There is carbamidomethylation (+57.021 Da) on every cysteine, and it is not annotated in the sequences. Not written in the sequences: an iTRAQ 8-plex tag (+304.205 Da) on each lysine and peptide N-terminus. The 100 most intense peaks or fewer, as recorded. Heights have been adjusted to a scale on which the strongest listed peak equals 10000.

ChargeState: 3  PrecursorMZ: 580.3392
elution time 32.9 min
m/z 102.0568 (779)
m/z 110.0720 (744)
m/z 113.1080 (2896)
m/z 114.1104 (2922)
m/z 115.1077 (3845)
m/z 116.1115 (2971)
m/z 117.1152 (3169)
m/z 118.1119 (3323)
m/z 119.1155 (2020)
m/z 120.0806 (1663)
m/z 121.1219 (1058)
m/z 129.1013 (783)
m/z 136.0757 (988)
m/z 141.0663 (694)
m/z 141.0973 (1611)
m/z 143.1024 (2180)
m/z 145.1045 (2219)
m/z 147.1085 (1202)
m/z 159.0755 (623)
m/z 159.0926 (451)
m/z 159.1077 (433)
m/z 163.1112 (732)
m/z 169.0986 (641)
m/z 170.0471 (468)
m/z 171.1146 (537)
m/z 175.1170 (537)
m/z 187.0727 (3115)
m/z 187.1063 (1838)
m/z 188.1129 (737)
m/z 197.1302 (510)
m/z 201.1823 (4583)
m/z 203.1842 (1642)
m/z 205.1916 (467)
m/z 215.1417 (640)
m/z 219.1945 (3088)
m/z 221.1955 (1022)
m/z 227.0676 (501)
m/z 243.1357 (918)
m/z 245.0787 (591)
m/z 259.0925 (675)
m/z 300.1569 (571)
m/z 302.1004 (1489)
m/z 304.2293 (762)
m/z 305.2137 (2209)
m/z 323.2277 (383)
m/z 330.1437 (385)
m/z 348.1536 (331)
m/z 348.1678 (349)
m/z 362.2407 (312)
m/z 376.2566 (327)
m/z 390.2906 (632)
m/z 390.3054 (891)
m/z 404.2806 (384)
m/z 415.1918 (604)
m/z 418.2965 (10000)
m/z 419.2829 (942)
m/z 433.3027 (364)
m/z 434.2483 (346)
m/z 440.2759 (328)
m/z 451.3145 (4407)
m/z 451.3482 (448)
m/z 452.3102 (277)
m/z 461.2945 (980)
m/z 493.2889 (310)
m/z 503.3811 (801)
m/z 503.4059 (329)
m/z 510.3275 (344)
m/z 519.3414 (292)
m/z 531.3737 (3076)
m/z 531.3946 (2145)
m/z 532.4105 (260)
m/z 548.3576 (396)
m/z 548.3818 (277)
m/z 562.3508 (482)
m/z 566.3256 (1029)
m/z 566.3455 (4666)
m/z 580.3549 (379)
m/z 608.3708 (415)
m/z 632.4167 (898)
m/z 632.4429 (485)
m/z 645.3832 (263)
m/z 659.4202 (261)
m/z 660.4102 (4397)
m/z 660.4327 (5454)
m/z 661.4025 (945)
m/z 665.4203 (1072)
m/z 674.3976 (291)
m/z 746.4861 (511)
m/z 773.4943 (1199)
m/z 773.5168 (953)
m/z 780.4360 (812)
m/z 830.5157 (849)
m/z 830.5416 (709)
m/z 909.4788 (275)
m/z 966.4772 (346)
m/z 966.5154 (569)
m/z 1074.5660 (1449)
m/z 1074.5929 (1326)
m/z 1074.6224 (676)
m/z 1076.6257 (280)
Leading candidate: LLELGEDVDK
Match confidence: 99%
Could also be: nothing close
Molecular formula: C63[13C]14H131N17[15N]2O25
Monoisotopic mass: 1737.9974 Da
Mass error: -0.9 ppm
Explained intensity: 49%
Bonds covered: 9 of 9
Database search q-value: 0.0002
Precursor neutral mass: 1737.996 Da
Identified fragments: 418.2965 is b1, 660.4327 is b3, 566.3455 is y2, 451.3145 is y1, 115.1077 is tag reporter, 118.1119 is tag reporter, 117.1152 is tag reporter, 531.3737 is b2, 116.1115 is tag reporter, 114.1104 is tag reporter, 113.1080 is tag reporter, 305.2137 is intact tag, 119.1155 is tag reporter, 302.1004 is internal GED, 1074.5929 is b7, 665.4203 is y3, 121.1219 is tag reporter, 773.5168 is b4, 632.4167 is a3, 390.3054 is a1, 780.4360 is y4, 503.3811 is a2, 830.5416 is b5, 300.1569 is internal ELG, 966.5154 is y6, 909.4788 is y5

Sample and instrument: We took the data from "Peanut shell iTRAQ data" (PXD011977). Organism(s): Arachis hypogaea. Protease: trypsin. Acquisition instrument: TripleTOF 5600.